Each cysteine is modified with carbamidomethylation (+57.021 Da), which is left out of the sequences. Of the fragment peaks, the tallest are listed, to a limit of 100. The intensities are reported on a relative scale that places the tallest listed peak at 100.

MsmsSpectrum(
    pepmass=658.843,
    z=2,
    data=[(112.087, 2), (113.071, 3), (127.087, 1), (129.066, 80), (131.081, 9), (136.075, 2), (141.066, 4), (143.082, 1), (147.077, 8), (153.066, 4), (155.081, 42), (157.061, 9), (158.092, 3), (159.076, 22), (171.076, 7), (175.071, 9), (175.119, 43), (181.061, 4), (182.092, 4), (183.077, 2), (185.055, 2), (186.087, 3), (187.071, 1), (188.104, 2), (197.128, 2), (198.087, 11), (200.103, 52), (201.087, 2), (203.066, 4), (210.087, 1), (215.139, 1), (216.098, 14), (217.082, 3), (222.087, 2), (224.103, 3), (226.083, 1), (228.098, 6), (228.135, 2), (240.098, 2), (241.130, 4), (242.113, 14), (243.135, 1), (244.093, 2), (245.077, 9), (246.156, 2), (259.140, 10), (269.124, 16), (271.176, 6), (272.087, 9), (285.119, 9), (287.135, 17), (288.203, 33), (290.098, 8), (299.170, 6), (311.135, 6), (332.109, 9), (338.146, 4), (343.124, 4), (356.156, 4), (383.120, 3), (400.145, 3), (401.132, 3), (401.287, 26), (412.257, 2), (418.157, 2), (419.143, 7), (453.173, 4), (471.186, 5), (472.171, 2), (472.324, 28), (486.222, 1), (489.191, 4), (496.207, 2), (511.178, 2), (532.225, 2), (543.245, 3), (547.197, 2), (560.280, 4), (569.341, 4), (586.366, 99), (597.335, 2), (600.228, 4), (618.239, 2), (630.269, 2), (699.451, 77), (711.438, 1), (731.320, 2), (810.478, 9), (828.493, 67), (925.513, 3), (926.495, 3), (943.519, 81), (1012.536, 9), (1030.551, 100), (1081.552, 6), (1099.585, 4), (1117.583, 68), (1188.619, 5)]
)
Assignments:
* 175.119 = y1 +R
* 288.203 = y2 +I
* 401.287 = y3 +I
* 472.324 = y4 +A
* 586.366 = y5 +N
* 699.451 = y6 +I
* 828.493 = y7 +E
* 943.519 = y8 +D
* 1030.551 = y9 +S
* 1117.583 = y10 +S
* 1188.619 = y11 +A
* 129.066 = b2 +AG
* 200.103 = b3 +A
* 287.135 = b4 +S
* 489.191 = b6 +SD
* 618.239 = b7 +E
* 731.320 = b8 +I
* 158.092 = y1-NH3
* 271.176 = y2-NH3
* 569.341 = y5-NH3
* 810.478 = y7-H2O
* 925.513 = y8-H2O
* 926.495 = y8-NH3
* 1012.536 = y9-H2O
* 182.092 = b3-H2O
* 269.124 = b4-H2O
* 356.156 = b5-H2O
* 471.186 = b6-H2O
* 600.228 = b7-H2O
* 259.140 = a4
* 131.081 = internal-AS-CO
* 141.066 = internal-AS-H2O
* 147.077 = internal-SS-CO
* 157.061 = internal-SS-H2O
* 159.076 = internal-AS
* 175.071 = internal-SS
* 185.055 = internal-SD-H2O
* 186.087 = internal-NA
* 198.087 = internal-GAS-H2O
* 203.066 = internal-SD
* 215.139 = internal-EI-CO
* 216.098 = internal-GAS
* 217.082 = internal-DE-CO
* 228.135 = internal-IN
* 243.135 = internal-EI
* 245.077 = internal-DE
* 272.087 = internal-SSD-H2O
* 290.098 = internal-SSD
* 299.170 = internal-INA
* 332.109 = internal-SDE
* 412.257 = internal-INAI
* 419.143 = internal-SSDE
* 112.087 = imm(R-NH3)
Rank 1: AGASSDEINAIIR
Conf.: very strong
Modified residues: none
Elemental formula: C54H93N17O21
Monoisotopic mass: 1315.6732 Da
Bonds covered: 11 of 12

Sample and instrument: The sample was prepared from Synechococcus elongatus PCC 7942 = FACHB-805. Experimental condition: strain: PCC 7942; material: cells; genotype: sucrose export strain (CscB-SPS); extract: streptavidin-enriched biotinylated proteins; comparison: CikB-APEX2 bait versus parent strain without fusion. The digestion used trypsin. Tandem mass spectra were obtained on Q Exactive. The software merged each recognised isotope cluster into one peak at charge 1.